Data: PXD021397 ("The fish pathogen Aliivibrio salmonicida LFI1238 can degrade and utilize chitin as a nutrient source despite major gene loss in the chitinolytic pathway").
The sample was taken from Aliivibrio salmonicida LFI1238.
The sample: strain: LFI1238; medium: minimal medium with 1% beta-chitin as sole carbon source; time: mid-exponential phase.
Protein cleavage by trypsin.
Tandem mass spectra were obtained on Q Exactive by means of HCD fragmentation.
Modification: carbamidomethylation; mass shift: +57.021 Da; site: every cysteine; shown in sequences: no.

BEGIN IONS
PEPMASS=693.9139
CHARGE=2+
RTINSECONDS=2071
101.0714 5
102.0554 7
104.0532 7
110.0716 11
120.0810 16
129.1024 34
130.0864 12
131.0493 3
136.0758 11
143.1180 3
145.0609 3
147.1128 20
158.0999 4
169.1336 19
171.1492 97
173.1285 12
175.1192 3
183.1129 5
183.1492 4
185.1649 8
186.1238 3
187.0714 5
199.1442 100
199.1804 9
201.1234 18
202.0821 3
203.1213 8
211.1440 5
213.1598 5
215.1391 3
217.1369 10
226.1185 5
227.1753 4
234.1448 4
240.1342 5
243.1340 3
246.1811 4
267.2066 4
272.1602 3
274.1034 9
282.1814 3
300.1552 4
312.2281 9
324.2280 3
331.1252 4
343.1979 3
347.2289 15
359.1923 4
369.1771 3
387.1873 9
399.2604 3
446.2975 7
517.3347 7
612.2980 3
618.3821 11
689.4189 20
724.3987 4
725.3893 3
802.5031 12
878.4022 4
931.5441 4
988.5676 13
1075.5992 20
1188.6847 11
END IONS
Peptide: VVLSGEIATAVTVK
Certainty: confident
Alternative assignments: none found
Mods: none; Explained intensity: 74%; Cleavages seen: 12 of 13; Protein match: Large ribosomal subunit protein uL15 (rplO, B6EPU4); Protein positions: 110-123
Labelled peaks: immonium E 102.0554, y1-H2O 129.1024, y1-NH3 130.0864, int(SG) 145.0609, y1 147.1128, a2 171.1492, int(LS-CO) 173.1285, int(LS-H2O) 183.1129, int(VL-CO) 185.1649, int(GE) 187.0714, b2 199.1442, int(LS) 201.1234, int(VL) 213.1598, int(EI-CO) 215.1391, int(EI) 243.1340, y2 246.1811, int(TAV) 272.1602, int(SGE) 274.1034, int(GEI) 300.1552, b3 312.2281, int(ATAV) 343.1979, y3 347.2289, int(LSGE) 387.1873, b4 399.2604, y4 446.2975, y5 517.3347, y6 618.3821, y7 689.4189, y8 802.5031, y9 931.5441, y10 988.5676, y11 1075.5992, y12 1188.6847